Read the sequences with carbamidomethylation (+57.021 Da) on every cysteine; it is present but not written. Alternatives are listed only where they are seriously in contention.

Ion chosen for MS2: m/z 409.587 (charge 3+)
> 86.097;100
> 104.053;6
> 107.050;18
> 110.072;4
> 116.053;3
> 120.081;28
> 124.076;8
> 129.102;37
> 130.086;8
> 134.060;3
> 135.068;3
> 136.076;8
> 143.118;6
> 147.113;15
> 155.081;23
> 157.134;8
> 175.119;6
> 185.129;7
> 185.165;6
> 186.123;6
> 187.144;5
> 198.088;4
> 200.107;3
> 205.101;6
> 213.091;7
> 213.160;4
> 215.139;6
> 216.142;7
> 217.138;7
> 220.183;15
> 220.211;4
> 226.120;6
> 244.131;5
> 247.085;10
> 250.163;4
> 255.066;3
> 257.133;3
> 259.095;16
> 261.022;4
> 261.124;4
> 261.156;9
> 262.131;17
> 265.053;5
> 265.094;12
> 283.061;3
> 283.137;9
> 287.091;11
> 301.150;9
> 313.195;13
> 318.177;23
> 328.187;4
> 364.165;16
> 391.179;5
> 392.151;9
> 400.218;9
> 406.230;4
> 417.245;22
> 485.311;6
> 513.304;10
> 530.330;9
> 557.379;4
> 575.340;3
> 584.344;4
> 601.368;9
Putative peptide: GKDVIIALVGNK
Est. probability: 99%
Theoretical neutral mass: 1225.7394 Da | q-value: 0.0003 | Protein match: Ras-related protein Rab-6 (PF3D7_1144900, Q8IHR8) | Location: 114-125 | Measured neutral mass: 1225.739 Da | Residues the ladder does not order: G1-K2
Fragment annotation:
> 86.097;100 <L/I immonium>
> 104.053;6 <unknown>
> 107.050;18 <unknown>
> 110.072;4 <unknown>
> 116.053;3 <unknown>
> 120.081;28 <unknown>
> 124.076;8 <unknown>
> 129.102;37 <y1-H2O+>
> 130.086;8 <y1-NH3+>
> 134.060;3 <unknown>
> 135.068;3 <unknown>
> 136.076;8 <unknown>
> 143.118;6 <unknown>
> 147.113;15 <y1+>
> 155.081;23 <unknown>
> 157.134;8 <unknown>
> 175.119;6 <unknown>
> 185.129;7 <unknown>
> 185.165;6 <unknown>
> 186.123;6 <b2+>
> 187.144;5 <unknown>
> 198.088;4 <unknown>
> 200.107;3 <unknown>
> 205.101;6 <unknown>
> 213.091;7 <unknown>
> 213.160;4 <unknown>
> 215.139;6 <unknown>
> 216.142;7 <unknown>
> 217.138;7 <unknown>
> 220.183;15 <unknown>
> 220.211;4 <unknown>
> 226.120;6 <unknown>
> 244.131;5 <y2-NH3+>
> 247.085;10 <unknown>
> 250.163;4 <unknown>
> 255.066;3 <unknown>
> 257.133;3 <unknown>
> 259.095;16 <unknown>
> 261.022;4 <unknown>
> 261.124;4 <unknown>
> 261.156;9 <y2+>
> 262.131;17 <unknown>
> 265.053;5 <unknown>
> 265.094;12 <unknown>
> 283.061;3 <unknown>
> 283.137;9 <b3-H2O+>
> 287.091;11 <unknown>
> 301.150;9 <b3+>
> 313.195;13 <unknown>
> 318.177;23 <y3+>
> 328.187;4 <internal DVI>
> 364.165;16 <unknown>
> 391.179;5 <unknown>
> 392.151;9 <unknown>
> 400.218;9 <b4+>
> 406.230;4 <unknown>
> 417.245;22 <y4+>
> 485.311;6 <a5+>
> 513.304;10 <b5+>
> 530.330;9 <y5+>
> 557.379;4 <unknown>
> 575.340;3 <unknown>
> 584.344;4 <y6-NH3+>
> 601.368;9 <y6+>

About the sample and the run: The sample was sourced from Plasmodium falciparum 3D7. Digested with trypsin. Spectra were recorded on Q Exactive HF using HCD fragmentation.